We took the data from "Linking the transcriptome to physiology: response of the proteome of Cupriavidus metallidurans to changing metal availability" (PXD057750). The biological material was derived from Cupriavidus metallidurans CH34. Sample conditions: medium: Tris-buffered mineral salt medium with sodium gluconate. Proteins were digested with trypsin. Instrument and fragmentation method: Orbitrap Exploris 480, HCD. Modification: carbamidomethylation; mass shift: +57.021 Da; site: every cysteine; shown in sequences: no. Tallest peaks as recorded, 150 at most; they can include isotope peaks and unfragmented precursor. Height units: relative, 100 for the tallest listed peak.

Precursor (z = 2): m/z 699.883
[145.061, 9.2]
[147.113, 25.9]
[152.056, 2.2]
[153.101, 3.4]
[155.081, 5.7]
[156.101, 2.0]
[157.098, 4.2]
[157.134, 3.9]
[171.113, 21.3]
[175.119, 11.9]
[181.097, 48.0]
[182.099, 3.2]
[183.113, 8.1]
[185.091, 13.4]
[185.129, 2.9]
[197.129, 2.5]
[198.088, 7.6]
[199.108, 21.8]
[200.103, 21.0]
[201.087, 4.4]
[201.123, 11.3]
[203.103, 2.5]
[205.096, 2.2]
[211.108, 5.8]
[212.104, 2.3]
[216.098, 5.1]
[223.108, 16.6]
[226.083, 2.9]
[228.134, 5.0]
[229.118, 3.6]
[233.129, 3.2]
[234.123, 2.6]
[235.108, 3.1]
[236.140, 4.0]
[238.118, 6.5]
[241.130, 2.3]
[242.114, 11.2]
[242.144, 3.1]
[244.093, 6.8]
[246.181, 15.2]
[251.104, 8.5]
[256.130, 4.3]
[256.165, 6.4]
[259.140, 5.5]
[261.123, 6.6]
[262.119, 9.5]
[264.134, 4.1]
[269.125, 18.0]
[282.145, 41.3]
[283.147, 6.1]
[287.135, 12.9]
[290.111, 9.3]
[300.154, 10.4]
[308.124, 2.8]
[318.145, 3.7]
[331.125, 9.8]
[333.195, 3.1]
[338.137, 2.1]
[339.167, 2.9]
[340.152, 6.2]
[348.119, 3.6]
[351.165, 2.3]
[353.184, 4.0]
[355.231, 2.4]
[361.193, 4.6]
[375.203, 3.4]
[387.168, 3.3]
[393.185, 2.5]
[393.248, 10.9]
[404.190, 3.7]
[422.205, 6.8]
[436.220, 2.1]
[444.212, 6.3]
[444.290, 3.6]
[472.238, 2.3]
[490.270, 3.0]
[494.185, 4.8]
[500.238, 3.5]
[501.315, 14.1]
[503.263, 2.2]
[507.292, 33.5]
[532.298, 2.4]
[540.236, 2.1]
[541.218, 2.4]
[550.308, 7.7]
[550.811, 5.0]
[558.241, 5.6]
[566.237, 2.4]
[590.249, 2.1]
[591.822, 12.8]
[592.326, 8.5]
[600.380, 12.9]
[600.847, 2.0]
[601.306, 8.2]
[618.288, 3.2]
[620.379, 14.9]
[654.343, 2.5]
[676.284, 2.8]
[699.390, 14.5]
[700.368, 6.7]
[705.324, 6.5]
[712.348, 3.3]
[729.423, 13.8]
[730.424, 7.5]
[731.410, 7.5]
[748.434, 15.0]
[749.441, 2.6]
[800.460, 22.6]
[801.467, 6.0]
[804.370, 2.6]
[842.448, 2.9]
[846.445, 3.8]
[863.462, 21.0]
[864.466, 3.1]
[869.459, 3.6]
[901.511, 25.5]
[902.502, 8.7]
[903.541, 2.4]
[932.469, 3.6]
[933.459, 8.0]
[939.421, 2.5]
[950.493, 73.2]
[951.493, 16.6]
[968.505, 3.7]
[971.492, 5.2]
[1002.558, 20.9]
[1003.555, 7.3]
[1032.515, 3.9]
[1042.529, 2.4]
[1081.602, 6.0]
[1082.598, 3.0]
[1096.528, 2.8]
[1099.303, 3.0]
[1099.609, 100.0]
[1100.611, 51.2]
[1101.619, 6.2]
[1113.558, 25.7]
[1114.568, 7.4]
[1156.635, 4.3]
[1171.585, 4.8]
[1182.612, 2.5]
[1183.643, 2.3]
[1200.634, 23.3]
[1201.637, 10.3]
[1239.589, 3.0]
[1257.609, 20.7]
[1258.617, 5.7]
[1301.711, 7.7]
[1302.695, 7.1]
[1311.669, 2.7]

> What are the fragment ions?
175.119 is y(1), 444.290 is y(4), 501.315 is y(5), 600.380 is y(6), 729.423 is y(7), 800.460 is y(8), 901.511 is y(9), 1002.558 is y(10), 1099.609 is y(11), 550.308 is y(11)^2, 1301.711 is y(13), 199.108 is b(2), 300.154 is b(3), 1081.602 is y(11)-H2O, 1183.643 is y(12)-NH3, 591.822 is y(12)-H2O^2, 181.097 is b(2)-H2O, 282.145 is b(3)-H2O, 171.113 is a(2), 228.134 is int GGL, 500.238 is int PTTAE, 182.099 is b(2)-H2O 13C, 283.147 is b(3)-H2O 13C, 550.811 is y(11)^2 13C, 592.326 is y(12)-H2O^2 13C, 730.424 is y(7) 13C, 801.467 is y(8) 13C, 1003.555 is y(10) 13C, 1082.598 is y(11)-H2O 13C, 1100.611 is y(11) 13C, 1101.619 is y(11) 13C2

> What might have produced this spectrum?
PTTPTTAEVGGLVR
Reliability: almost certain, 99%
Next best: n/a
Likely also present: AAGSYSDQINFVK, 2+, precursor 700.35. Ions: 147.113 is y(1), 200.103 is b(3), 246.181 is y(2), 287.135 is b(4), 393.248 is y(3), 507.292 is y(4), 620.379 is y(5), 748.434 is y(6), 863.462 is y(7), 950.493 is y(8), 1113.558 is y(9), 1257.609 is y(11)